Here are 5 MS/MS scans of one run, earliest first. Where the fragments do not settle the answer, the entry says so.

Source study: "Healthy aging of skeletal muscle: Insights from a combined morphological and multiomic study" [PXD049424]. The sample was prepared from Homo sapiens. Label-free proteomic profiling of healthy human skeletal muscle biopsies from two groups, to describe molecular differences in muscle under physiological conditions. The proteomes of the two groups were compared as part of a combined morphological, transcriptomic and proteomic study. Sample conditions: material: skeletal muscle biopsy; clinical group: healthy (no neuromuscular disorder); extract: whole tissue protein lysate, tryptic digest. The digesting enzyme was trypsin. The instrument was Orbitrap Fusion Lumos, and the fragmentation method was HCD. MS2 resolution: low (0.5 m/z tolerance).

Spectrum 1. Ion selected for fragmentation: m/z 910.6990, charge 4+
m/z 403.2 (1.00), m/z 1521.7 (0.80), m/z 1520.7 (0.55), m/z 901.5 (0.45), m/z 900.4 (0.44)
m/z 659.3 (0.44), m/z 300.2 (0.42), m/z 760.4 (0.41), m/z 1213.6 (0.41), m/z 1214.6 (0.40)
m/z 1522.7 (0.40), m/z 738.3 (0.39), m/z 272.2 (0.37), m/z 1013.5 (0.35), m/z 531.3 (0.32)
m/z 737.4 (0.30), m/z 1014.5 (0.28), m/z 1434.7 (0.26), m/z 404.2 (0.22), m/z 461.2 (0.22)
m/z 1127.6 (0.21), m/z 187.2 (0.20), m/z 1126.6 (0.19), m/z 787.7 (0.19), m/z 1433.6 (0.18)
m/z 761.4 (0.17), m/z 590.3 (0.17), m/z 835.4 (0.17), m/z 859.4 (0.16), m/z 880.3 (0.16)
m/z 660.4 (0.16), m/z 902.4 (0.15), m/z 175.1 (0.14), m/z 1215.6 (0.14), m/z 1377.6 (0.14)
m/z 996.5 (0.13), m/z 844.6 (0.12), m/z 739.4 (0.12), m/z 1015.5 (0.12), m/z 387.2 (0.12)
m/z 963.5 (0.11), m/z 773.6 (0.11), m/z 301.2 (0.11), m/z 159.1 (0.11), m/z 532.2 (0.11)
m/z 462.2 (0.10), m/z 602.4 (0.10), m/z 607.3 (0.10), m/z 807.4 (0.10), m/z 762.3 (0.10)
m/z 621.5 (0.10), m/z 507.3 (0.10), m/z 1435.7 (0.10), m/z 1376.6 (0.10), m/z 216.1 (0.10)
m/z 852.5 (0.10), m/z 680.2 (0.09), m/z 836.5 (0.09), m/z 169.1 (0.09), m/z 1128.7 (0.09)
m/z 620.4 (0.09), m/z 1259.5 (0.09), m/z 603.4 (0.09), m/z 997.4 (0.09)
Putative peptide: KSPFFDIKPVSIDVIAGESADFEC(triox)HVTGAQPMR
Reliability: 80%
Alternatives: another sequence or form (prob. 20%)
Explained peaks:
m/z 403.2 (1.00) y3, m/z 1521.7 (0.80) unassigned, m/z 1520.7 (0.55) unassigned, m/z 901.5 (0.45) unassigned, m/z 900.4 (0.44) unassigned
m/z 659.3 (0.44) y6, m/z 300.2 (0.42) unassigned, m/z 760.4 (0.41) y7, m/z 1213.6 (0.41) unassigned, m/z 1214.6 (0.40) unassigned
m/z 1522.7 (0.40) unassigned, m/z 738.3 (0.39) b13(2+), m/z 272.2 (0.37) unassigned, m/z 1013.5 (0.35) b28(3+), m/z 531.3 (0.32) y4
m/z 737.4 (0.30) unassigned, m/z 1014.5 (0.28) unassigned, m/z 1434.7 (0.26) unassigned, m/z 404.2 (0.22) y3 13C, m/z 461.2 (0.22) unassigned
m/z 1127.6 (0.21) unassigned, m/z 187.2 (0.20) unassigned, m/z 1126.6 (0.19) unassigned, m/z 787.7 (0.19) b14(2+), m/z 1433.6 (0.18) unassigned
m/z 761.4 (0.17) y7 13C, m/z 590.3 (0.17) b5-NH3, m/z 835.4 (0.17) b7, m/z 859.4 (0.16) y8, m/z 880.3 (0.16) unassigned
m/z 660.4 (0.16) y6 13C, m/z 902.4 (0.15) unassigned, m/z 175.1 (0.14) y1, m/z 1215.6 (0.14) unassigned, m/z 1377.6 (0.14) unassigned
m/z 996.5 (0.13) y9, m/z 844.6 (0.12) unassigned, m/z 739.4 (0.12) unassigned, m/z 1015.5 (0.12) unassigned, m/z 387.2 (0.12) unassigned
m/z 963.5 (0.11) b8, m/z 773.6 (0.11) unassigned, m/z 301.2 (0.11) unassigned, m/z 159.1 (0.11) unassigned, m/z 532.2 (0.11) y4 13C
m/z 462.2 (0.10) unassigned, m/z 602.4 (0.10) y5, m/z 607.3 (0.10) b5, m/z 807.4 (0.10) a7, m/z 762.3 (0.10) unassigned
m/z 621.5 (0.10) unassigned, m/z 507.3 (0.10) unassigned, m/z 1435.7 (0.10) unassigned, m/z 1376.6 (0.10) unassigned, m/z 216.1 (0.10) b2
m/z 852.5 (0.10) unassigned, m/z 680.2 (0.09) unassigned, m/z 836.5 (0.09) b7 13C, m/z 169.1 (0.09) unassigned, m/z 1128.7 (0.09) unassigned
m/z 620.4 (0.09) unassigned, m/z 1259.5 (0.09) y11-NH3, m/z 603.4 (0.09) unassigned, m/z 997.4 (0.09) y9 13C

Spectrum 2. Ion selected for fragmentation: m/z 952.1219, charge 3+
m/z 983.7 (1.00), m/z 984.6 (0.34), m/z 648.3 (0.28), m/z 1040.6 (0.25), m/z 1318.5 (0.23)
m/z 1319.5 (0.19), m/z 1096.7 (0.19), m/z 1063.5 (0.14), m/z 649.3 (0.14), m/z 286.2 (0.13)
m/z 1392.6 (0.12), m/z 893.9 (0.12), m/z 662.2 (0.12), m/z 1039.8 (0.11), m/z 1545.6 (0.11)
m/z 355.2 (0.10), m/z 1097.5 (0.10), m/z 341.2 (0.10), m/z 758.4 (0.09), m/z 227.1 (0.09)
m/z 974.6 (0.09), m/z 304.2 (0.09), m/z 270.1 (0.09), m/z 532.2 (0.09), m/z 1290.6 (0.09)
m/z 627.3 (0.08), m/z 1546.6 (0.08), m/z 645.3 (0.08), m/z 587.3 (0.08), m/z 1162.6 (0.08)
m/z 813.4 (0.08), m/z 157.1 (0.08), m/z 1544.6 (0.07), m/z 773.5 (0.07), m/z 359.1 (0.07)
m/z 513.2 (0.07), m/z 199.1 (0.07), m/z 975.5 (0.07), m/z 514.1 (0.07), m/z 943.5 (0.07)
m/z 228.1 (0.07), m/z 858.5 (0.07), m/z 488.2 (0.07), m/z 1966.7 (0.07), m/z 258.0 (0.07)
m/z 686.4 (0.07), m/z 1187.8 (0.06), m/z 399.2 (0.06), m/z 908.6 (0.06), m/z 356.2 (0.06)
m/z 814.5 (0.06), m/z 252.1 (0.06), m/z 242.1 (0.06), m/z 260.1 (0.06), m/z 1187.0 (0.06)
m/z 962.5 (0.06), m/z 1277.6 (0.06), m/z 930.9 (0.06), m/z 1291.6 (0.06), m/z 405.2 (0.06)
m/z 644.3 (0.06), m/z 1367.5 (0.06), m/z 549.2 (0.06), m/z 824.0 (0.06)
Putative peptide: SSEMNILIPQ(deam)DGDYREFPIPEQFK
Reliability: 40%
Alternatives: SSEMNILIPQDGDYREFPIPEQFK with an M+1 precursor (prob. 40%); another sequence or form (prob. 20%)
Deamidation and a 13C precursor both add about 1 Da.
From protein: Adenylyl cyclase-associated protein 2 (CAP2, P40123)
Explained peaks (best match):
m/z 983.7 (1.00) y16(2+), m/z 984.6 (0.34) unassigned, m/z 648.3 (0.28) y5, m/z 1040.6 (0.25) y17(2+), m/z 1318.5 (0.23) unassigned
m/z 1319.5 (0.19) unassigned, m/z 1096.7 (0.19) b10-H2O or y18(2+), m/z 1063.5 (0.14) unassigned, m/z 649.3 (0.14) y5 13C, m/z 286.2 (0.13) b3-H2O
m/z 1392.6 (0.12) unassigned, m/z 893.9 (0.12) unassigned, m/z 662.2 (0.12) b6, m/z 1039.8 (0.11) unassigned, m/z 1545.6 (0.11) unassigned
m/z 355.2 (0.10) unassigned, m/z 1097.5 (0.10) unassigned, m/z 341.2 (0.10) unassigned, m/z 758.4 (0.09) b7-NH3, m/z 227.1 (0.09) unassigned
m/z 974.6 (0.09) unassigned, m/z 304.2 (0.09) b3, m/z 270.1 (0.09) unassigned, m/z 532.2 (0.09) b5-NH3, m/z 1290.6 (0.09) y10
m/z 627.3 (0.08) unassigned, m/z 1546.6 (0.08) unassigned, m/z 645.3 (0.08) b6-NH3, m/z 587.3 (0.08) unassigned, m/z 1162.6 (0.08) unassigned
m/z 813.4 (0.08) y13(2+), m/z 157.1 (0.08) b2-H2O, m/z 1544.6 (0.07) unassigned, m/z 773.5 (0.07) unassigned, m/z 359.1 (0.07) unassigned
m/z 513.2 (0.07) unassigned, m/z 199.1 (0.07) unassigned, m/z 975.5 (0.07) unassigned, m/z 514.1 (0.07) unassigned, m/z 943.5 (0.07) unassigned
m/z 228.1 (0.07) unassigned, m/z 858.5 (0.07) y7, m/z 488.2 (0.07) unassigned, m/z 1966.7 (0.07) y16, m/z 258.0 (0.07) unassigned
m/z 686.4 (0.07) unassigned, m/z 1187.8 (0.06) unassigned, m/z 399.2 (0.06) unassigned, m/z 908.6 (0.06) unassigned, m/z 356.2 (0.06) unassigned
m/z 814.5 (0.06) unassigned, m/z 252.1 (0.06) unassigned, m/z 242.1 (0.06) unassigned, m/z 260.1 (0.06) unassigned, m/z 1187.0 (0.06) unassigned
m/z 962.5 (0.06) unassigned, m/z 1277.6 (0.06) unassigned, m/z 930.9 (0.06) unassigned, m/z 1291.6 (0.06) y10 13C, m/z 405.2 (0.06) y3-NH3
m/z 644.3 (0.06) unassigned, m/z 1367.5 (0.06) unassigned, m/z 549.2 (0.06) b5, m/z 824.0 (0.06) unassigned

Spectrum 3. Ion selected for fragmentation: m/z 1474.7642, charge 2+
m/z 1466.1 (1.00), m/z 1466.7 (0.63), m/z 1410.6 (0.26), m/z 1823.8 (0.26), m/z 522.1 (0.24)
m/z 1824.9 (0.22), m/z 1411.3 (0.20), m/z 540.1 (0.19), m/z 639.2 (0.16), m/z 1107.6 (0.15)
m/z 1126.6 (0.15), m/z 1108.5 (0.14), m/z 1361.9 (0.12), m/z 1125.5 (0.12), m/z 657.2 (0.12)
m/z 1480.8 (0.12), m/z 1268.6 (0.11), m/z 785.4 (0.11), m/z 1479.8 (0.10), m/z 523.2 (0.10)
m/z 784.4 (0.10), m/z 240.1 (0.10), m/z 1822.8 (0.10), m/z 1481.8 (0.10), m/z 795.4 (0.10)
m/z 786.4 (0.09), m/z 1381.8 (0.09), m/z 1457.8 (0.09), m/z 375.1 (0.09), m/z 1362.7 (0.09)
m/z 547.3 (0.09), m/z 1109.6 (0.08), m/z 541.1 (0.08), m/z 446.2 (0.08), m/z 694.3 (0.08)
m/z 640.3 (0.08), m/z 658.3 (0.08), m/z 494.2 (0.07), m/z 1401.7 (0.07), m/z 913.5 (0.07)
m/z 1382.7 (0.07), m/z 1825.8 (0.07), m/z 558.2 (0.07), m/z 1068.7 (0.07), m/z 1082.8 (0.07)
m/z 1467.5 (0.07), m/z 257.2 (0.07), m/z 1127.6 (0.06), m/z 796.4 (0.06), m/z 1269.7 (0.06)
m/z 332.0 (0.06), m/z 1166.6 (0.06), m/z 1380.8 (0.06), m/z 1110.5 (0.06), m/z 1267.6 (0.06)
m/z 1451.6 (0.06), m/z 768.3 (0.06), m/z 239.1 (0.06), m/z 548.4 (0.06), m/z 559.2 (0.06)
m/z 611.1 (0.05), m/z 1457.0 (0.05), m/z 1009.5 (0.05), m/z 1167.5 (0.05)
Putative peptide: EPPSFVQKPDPMDVLTGTN(deam)VTFTSIVK
Reliability: 65%
Alternatives: EPPSFVQKPDPMDVLTGTNVTFTSIVK with an M+1 precursor (prob. 20%)
Deamidation and a 13C precursor both add about 1 Da.
From protein: Titin (TTN, Q8WZ42)
Explained peaks (best match):
m/z 1466.1 (1.00) parent-H2O(2+), m/z 1466.7 (0.63) parent-NH3(2+), m/z 1410.6 (0.26) unassigned, m/z 1823.8 (0.26) y17, m/z 522.1 (0.24) unassigned
m/z 1824.9 (0.22) y17 13C, m/z 1411.3 (0.20) unassigned, m/z 540.1 (0.19) b5-H2O, m/z 639.2 (0.16) b6-H2O, m/z 1107.6 (0.15) b10-H2O
m/z 1126.6 (0.15) unassigned, m/z 1108.5 (0.14) unassigned, m/z 1361.9 (0.12) y25(2+), m/z 1125.5 (0.12) b10, m/z 657.2 (0.12) b6
m/z 1480.8 (0.12) y14, m/z 1268.6 (0.11) y12, m/z 785.4 (0.11) b7, m/z 1479.8 (0.10) unassigned, m/z 523.2 (0.10) unassigned
m/z 784.4 (0.10) b14(2+), m/z 240.1 (0.10) unassigned, m/z 1822.8 (0.10) unassigned, m/z 1481.8 (0.10) y14 13C, m/z 795.4 (0.10) y7
m/z 786.4 (0.09) unassigned, m/z 1381.8 (0.09) y13, m/z 1457.8 (0.09) unassigned, m/z 375.1 (0.09) unassigned, m/z 1362.7 (0.09) unassigned
m/z 547.3 (0.09) y5, m/z 1109.6 (0.08) unassigned, m/z 541.1 (0.08) b5-H2O 13C, m/z 446.2 (0.08) y4, m/z 694.3 (0.08) y6
m/z 640.3 (0.08) unassigned, m/z 658.3 (0.08) unassigned, m/z 494.2 (0.07) unassigned, m/z 1401.7 (0.07) unassigned, m/z 913.5 (0.07) b8
m/z 1382.7 (0.07) y13 13C, m/z 1825.8 (0.07) unassigned, m/z 558.2 (0.07) b5, m/z 1068.7 (0.07) unassigned, m/z 1082.8 (0.07) y20(2+)
m/z 1467.5 (0.07) unassigned, m/z 257.2 (0.07) unassigned, m/z 1127.6 (0.06) unassigned, m/z 796.4 (0.06) unassigned, m/z 1269.7 (0.06) unassigned
m/z 332.0 (0.06) unassigned, m/z 1166.6 (0.06) unassigned, m/z 1380.8 (0.06) unassigned, m/z 1110.5 (0.06) y10, m/z 1267.6 (0.06) unassigned
m/z 1451.6 (0.06) b13-NH3, m/z 768.3 (0.06) b7-NH3, m/z 239.1 (0.06) unassigned, m/z 548.4 (0.06) unassigned, m/z 559.2 (0.06) unassigned
m/z 611.1 (0.05) unassigned, m/z 1457.0 (0.05) unassigned, m/z 1009.5 (0.05) y9, m/z 1167.5 (0.05) y11

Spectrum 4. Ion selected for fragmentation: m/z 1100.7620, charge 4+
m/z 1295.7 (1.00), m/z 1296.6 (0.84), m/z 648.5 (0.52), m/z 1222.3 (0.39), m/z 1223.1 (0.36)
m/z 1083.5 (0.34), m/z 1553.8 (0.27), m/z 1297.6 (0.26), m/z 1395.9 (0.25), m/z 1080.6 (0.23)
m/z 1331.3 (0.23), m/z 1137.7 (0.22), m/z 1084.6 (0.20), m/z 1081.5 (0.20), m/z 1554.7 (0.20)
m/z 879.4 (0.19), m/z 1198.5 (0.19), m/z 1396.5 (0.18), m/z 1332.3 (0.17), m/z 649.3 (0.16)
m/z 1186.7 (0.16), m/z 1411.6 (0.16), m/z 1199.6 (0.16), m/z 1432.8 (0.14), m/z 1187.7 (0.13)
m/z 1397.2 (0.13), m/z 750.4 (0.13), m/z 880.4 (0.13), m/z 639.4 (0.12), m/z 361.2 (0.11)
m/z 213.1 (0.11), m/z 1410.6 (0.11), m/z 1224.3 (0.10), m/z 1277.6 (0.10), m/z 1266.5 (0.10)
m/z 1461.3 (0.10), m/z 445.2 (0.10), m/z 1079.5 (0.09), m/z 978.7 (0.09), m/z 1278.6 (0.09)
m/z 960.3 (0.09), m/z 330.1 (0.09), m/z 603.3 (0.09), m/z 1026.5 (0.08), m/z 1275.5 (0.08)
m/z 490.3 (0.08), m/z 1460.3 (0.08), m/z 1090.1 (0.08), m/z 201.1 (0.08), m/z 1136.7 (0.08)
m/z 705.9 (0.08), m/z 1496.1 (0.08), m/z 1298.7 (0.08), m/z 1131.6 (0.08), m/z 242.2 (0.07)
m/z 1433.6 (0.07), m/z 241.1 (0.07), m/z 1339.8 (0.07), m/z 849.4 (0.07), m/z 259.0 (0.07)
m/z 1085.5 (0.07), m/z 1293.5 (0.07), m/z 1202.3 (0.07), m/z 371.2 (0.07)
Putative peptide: LKPESMYETWEDD(-h2o)MDGIHIVAFAEEADPDGFEFLETLK
Reliability: 30%
Alternatives: LKPESMYETWED(-h2o)DMDGIHIVAFAEEADPDGFEFLETLK (prob. 30%); LKPESMYETWE(-h2o)DDMDGIHIVAFAEEADPDGFEFLETLK (prob. 10%); LKPESMYETWEDDMD(-h2o)GIHIVAFAEEADPDGFEFLETLK (prob. 10%); another sequence or form (prob. 20%)
The site of the modification is ambiguous.
From protein: Calsequestrin-1 (CASQ1, P31415)
Explained peaks (best match):
m/z 1295.7 (1.00) y11 or b22(2+), m/z 1296.6 (0.84) unassigned, m/z 648.5 (0.52) y11(2+), m/z 1222.3 (0.39) b21(2+), m/z 1223.1 (0.36) unassigned
m/z 1083.5 (0.34) y9, m/z 1553.8 (0.27) unassigned, m/z 1297.6 (0.26) unassigned, m/z 1395.9 (0.25) b24(2+), m/z 1080.6 (0.23) b18(2+)
m/z 1331.3 (0.23) b23(2+), m/z 1137.7 (0.22) unassigned, m/z 1084.6 (0.20) y9 13C, m/z 1081.5 (0.20) unassigned, m/z 1554.7 (0.20) unassigned
m/z 879.4 (0.19) y7, m/z 1198.5 (0.19) y10, m/z 1396.5 (0.18) unassigned, m/z 1332.3 (0.17) unassigned, m/z 649.3 (0.16) unassigned
m/z 1186.7 (0.16) b20(2+), m/z 1411.6 (0.16) unassigned, m/z 1199.6 (0.16) y10 13C, m/z 1432.8 (0.14) unassigned, m/z 1187.7 (0.13) unassigned
m/z 1397.2 (0.13) unassigned, m/z 750.4 (0.13) y6, m/z 880.4 (0.13) y7 13C, m/z 639.4 (0.12) unassigned, m/z 361.2 (0.11) y3
m/z 213.1 (0.11) unassigned, m/z 1410.6 (0.11) y12, m/z 1224.3 (0.10) unassigned, m/z 1277.6 (0.10) y11-H2O, m/z 1266.5 (0.10) unassigned
m/z 1461.3 (0.10) unassigned, m/z 445.2 (0.10) unassigned, m/z 1079.5 (0.09) b9, m/z 978.7 (0.09) unassigned, m/z 1278.6 (0.09) y11-H2O 13C
m/z 960.3 (0.09) b8-H2O, m/z 330.1 (0.09) unassigned, m/z 603.3 (0.09) y5, m/z 1026.5 (0.08) y8, m/z 1275.5 (0.08) unassigned
m/z 490.3 (0.08) y4, m/z 1460.3 (0.08) b25(2+), m/z 1090.1 (0.08) unassigned, m/z 201.1 (0.08) unassigned, m/z 1136.7 (0.08) unassigned
m/z 705.9 (0.08) y12(2+), m/z 1496.1 (0.08) b26(2+), m/z 1298.7 (0.08) unassigned, m/z 1131.6 (0.08) unassigned, m/z 242.2 (0.07) unassigned
m/z 1433.6 (0.07) unassigned, m/z 241.1 (0.07) unassigned, m/z 1339.8 (0.07) unassigned, m/z 849.4 (0.07) b7, m/z 259.0 (0.07) unassigned
m/z 1085.5 (0.07) unassigned, m/z 1293.5 (0.07) unassigned, m/z 1202.3 (0.07) unassigned, m/z 371.2 (0.07) unassigned

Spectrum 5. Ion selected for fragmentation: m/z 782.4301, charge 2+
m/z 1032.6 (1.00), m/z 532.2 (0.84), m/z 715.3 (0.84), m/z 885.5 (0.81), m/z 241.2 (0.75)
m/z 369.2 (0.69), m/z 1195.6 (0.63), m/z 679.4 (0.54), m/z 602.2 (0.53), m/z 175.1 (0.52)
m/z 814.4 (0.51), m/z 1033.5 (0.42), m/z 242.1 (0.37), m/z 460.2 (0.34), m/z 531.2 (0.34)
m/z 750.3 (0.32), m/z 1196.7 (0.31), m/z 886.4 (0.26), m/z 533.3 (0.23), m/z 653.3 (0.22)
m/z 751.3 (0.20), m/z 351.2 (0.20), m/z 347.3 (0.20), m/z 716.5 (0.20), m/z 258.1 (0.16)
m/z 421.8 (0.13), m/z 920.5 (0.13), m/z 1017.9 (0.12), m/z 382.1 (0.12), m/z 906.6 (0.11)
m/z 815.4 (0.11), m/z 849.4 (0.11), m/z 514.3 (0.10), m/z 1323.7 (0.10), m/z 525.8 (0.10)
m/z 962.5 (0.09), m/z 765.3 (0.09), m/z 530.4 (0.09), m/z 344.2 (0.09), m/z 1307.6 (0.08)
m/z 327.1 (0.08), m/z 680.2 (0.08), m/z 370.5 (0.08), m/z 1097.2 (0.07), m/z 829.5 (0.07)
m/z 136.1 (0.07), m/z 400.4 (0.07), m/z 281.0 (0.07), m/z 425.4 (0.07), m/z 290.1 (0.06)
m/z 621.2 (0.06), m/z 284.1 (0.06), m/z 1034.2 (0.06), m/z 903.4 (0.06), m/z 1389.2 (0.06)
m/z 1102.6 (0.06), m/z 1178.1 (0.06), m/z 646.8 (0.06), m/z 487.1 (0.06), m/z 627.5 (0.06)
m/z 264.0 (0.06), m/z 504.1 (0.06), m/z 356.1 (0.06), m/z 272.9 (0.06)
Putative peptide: (fo)-VIQYFAVIAAIGDR
Reliability: 90%
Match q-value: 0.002 | From protein: Myosin-7 (MYH7, P12883)
Explained peaks:
m/z 1032.6 (1.00) y10, m/z 532.2 (0.84) b4, m/z 715.3 (0.84) y7, m/z 885.5 (0.81) y9, m/z 241.2 (0.75) b2
m/z 369.2 (0.69) b3, m/z 1195.6 (0.63) y11, m/z 679.4 (0.54) b5, m/z 602.2 (0.53) y6, m/z 175.1 (0.52) y1
m/z 814.4 (0.51) y8, m/z 1033.5 (0.42) unassigned, m/z 242.1 (0.37) unassigned, m/z 460.2 (0.34) y4, m/z 531.2 (0.34) y5
m/z 750.3 (0.32) b6, m/z 1196.7 (0.31) y11 13C, m/z 886.4 (0.26) y9 13C, m/z 533.3 (0.23) b4 13C, m/z 653.3 (0.22) y12-H2O(2+)
m/z 751.3 (0.20) unassigned, m/z 351.2 (0.20) b3-H2O, m/z 347.3 (0.20) y3, m/z 716.5 (0.20) y7 13C, m/z 258.1 (0.16) unassigned
m/z 421.8 (0.13) unassigned, m/z 920.5 (0.13) unassigned, m/z 1017.9 (0.12) unassigned, m/z 382.1 (0.12) unassigned, m/z 906.6 (0.11) unassigned
m/z 815.4 (0.11) y8 13C, m/z 849.4 (0.11) b7, m/z 514.3 (0.10) b4-H2O or y5-NH3, m/z 1323.7 (0.10) y12, m/z 525.8 (0.10) unassigned
m/z 962.5 (0.09) b8, m/z 765.3 (0.09) unassigned, m/z 530.4 (0.09) unassigned, m/z 344.2 (0.09) unassigned, m/z 1307.6 (0.08) unassigned
m/z 327.1 (0.08) unassigned, m/z 680.2 (0.08) b5 13C, m/z 370.5 (0.08) unassigned, m/z 1097.2 (0.07) unassigned, m/z 829.5 (0.07) unassigned
m/z 136.1 (0.07) Imm-Y, m/z 400.4 (0.07) unassigned, m/z 281.0 (0.07) unassigned, m/z 425.4 (0.07) unassigned, m/z 290.1 (0.06) y2
m/z 621.2 (0.06) unassigned, m/z 284.1 (0.06) unassigned, m/z 1034.2 (0.06) unassigned, m/z 903.4 (0.06) unassigned, m/z 1389.2 (0.06) unassigned
m/z 1102.6 (0.06) unassigned, m/z 1178.1 (0.06) unassigned, m/z 646.8 (0.06) unassigned, m/z 487.1 (0.06) unassigned, m/z 627.5 (0.06) unassigned
m/z 264.0 (0.06) unassigned, m/z 504.1 (0.06) a4, m/z 356.1 (0.06) unassigned, m/z 272.9 (0.06) unassigned